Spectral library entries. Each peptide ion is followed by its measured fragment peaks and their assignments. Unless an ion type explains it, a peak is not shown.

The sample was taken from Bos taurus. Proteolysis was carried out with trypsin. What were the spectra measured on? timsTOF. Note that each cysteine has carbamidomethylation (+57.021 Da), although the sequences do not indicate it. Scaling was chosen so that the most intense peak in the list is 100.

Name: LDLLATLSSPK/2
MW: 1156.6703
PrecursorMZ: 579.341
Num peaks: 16
229.117 3 b2
244.164 7 y2
331.200 6 y3
342.205 4 b3
418.228 15 y4
514.280 5 y5-NH3
526.316 5 b5
531.310 32 y5
609.362 3 b6-H2O
632.355 32 y6
685.389 11 y7-H2O
703.393 100 y7
798.468 13 y8-H2O
816.479 59 y8
929.568 30 y9
1044.586 17 y10
Probability correct: 0.99

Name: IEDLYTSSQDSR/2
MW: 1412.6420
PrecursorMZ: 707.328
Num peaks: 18
243.133 4 b2
358.159 60 b3
493.224 6 int. DLYT
519.744 2 y9-H2O(2+)
521.220 7 int. EDLY
577.256 10 y10-H2O(2+)
592.267 12 y5
606.309 9 a5
634.311 7 b5
641.776 3 y11-H2O(2+)
662.274 2 y6-NH3
679.298 51 y6
717.338 6 b6-H2O
780.344 100 y7
925.400 5 y8-H2O
943.408 80 y8
1056.482 17 y9
1171.520 30 y10
Probability correct: 0.99

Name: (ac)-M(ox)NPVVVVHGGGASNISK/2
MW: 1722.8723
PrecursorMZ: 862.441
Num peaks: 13
500.215 5 b4
548.304 2 y5
599.278 4 b5
612.837 1 y13(2+)
698.345 2 b6
710.897 5 y15(2+)
790.401 6 y9
927.459 9 y10
934.475 2 b8
1026.530 2 y11
1125.595 2 y12
1534.829 5 y16
1723.874 100 precursor
Probability correct: 0.99

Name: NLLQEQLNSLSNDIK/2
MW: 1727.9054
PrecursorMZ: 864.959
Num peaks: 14
200.142 43 a2
228.132 27 b2
260.191 20 y2
341.222 100 b3
489.264 26 y4
576.295 29 y5
581.290 25 b5-NH3
598.314 22 b5
751.406 20 y13(2+)
776.416 79 y7
890.448 36 y8
1003.536 26 y9
1223.617 20 b11-NH3
1388.705 21 y12
Probability correct: 0.99